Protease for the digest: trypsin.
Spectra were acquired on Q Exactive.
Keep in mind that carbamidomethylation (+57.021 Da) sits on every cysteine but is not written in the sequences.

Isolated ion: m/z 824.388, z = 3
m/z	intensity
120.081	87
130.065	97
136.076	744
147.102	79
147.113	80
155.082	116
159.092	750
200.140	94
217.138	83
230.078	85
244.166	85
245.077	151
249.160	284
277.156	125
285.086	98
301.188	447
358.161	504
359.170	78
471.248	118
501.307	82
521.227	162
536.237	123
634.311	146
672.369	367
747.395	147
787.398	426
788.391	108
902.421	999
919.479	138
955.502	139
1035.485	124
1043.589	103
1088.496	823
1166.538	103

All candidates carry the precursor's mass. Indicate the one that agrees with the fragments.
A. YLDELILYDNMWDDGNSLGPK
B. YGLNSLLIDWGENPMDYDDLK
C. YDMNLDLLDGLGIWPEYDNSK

YLDELILYDNMWDDGNSLGPK, labeled A. Matched b and y ions per candidate: 12 for A, 1 for B and 1 for C.

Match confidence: 99%
Peak labels: 136.076 -> imm(Y) | 147.113 -> y1 | 155.082 -> internal GP | 159.092 -> imm(W) | 230.078 -> internal DN | 244.166 -> y2 | 245.077 -> internal DE | 249.160 -> a2 | 277.156 -> b2 | 301.188 -> y3 | 358.161 -> internal LDE | 471.248 -> internal LDEL | 501.307 -> y5 | 521.227 -> b4 | 536.237 -> y10-NH3++ | 634.311 -> b5 | 672.369 -> y7 | 747.395 -> b6 | 787.398 -> y8 | 902.421 -> y9 | 1088.496 -> y10